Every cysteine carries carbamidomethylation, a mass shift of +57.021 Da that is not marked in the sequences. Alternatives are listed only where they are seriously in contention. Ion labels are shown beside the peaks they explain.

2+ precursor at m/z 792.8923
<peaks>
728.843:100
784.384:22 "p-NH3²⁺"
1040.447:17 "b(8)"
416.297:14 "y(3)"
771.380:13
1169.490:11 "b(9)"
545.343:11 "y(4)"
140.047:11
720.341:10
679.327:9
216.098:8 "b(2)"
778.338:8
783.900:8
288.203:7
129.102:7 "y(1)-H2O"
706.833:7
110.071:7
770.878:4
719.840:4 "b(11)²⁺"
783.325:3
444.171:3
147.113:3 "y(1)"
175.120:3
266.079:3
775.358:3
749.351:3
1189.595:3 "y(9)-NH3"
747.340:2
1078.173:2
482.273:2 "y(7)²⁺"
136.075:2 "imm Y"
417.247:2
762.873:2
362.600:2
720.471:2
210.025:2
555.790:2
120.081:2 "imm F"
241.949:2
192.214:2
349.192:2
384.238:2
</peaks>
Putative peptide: TNYNERFDEIRK
Match confidence: firm
Modified residues: none | Elemental formula: C68H105N21O23 | Calculated mass: 1583.7692 Da | Precursor mass error: +0.5 ppm | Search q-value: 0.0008 | Source protein: 60S ribosomal protein L7a (NEMVEDRAFT_v1g236492, A7RN14) | Observed mass: 1583.770 Da

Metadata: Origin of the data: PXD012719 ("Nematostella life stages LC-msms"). Derived from Nematostella vectensis. enzyme=trypsin. The instrument in this experiment was Q Exactive; ions were fragmented by HCD.